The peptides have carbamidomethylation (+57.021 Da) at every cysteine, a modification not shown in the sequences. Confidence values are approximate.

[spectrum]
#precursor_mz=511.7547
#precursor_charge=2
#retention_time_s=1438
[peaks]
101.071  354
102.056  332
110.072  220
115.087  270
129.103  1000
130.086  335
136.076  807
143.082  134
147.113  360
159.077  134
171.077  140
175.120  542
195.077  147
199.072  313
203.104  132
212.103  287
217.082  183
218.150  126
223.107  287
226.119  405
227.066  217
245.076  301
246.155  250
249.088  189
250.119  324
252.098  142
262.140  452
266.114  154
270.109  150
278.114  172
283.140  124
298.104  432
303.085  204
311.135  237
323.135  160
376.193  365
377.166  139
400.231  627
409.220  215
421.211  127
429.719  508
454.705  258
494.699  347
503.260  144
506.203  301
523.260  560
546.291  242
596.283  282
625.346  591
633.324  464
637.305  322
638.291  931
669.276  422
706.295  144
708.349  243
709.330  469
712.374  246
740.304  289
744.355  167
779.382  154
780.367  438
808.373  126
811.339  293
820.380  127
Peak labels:
400.231: y3
625.346: y5
175.120: y1
101.071: imm Q
712.374: y6
311.135: b3
283.140: a3
Putative peptide: (pyro)-QAQSPQPQR (probable, 90%)
PTMs: cyclisation to pyroglutamate on the N-terminus
Error: +0.7 ppm
Share of listed intensity explained: 14%
Cleavages seen: 4 of 8
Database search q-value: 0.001
Protein's organism: Homo sapiens
Precursor neutral mass: 1021.495 Da

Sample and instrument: In terms of species, the sample is from Homo sapiens. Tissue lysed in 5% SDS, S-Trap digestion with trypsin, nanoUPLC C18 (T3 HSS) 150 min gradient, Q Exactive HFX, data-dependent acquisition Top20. Sample conditions: material: brain tissue; clinical group: idiopathic Parkinson's disease. Digest: trypsin. Acquired with HCD fragmentation.